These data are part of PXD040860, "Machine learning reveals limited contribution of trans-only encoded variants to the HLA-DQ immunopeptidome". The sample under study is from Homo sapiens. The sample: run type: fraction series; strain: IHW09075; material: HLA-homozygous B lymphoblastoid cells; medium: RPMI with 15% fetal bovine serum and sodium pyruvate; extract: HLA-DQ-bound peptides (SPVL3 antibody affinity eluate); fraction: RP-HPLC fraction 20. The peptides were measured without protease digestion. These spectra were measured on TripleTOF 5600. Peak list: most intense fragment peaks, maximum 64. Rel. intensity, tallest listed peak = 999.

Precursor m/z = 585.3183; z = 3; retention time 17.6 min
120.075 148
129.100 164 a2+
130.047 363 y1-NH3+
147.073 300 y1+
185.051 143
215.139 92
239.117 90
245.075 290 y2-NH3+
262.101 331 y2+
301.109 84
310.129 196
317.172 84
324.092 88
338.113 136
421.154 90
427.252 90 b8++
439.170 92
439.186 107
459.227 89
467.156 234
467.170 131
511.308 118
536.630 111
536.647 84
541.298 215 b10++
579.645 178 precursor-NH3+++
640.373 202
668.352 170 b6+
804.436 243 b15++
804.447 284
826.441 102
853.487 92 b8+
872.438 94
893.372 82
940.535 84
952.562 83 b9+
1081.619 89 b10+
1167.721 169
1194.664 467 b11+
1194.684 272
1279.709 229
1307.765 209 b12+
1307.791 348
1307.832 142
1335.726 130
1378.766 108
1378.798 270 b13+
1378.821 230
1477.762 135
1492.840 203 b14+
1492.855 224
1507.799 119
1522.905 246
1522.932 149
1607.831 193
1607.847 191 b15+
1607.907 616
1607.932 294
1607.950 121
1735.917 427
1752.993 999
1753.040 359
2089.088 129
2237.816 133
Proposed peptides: {"VGVFQHGKVEIIANDQ": 0.99}
Intensity explained: 31%
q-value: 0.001
Precursor neutral mass: 1752.933 Da
Residues whose order the peaks leave open: V1-H6, G7-K8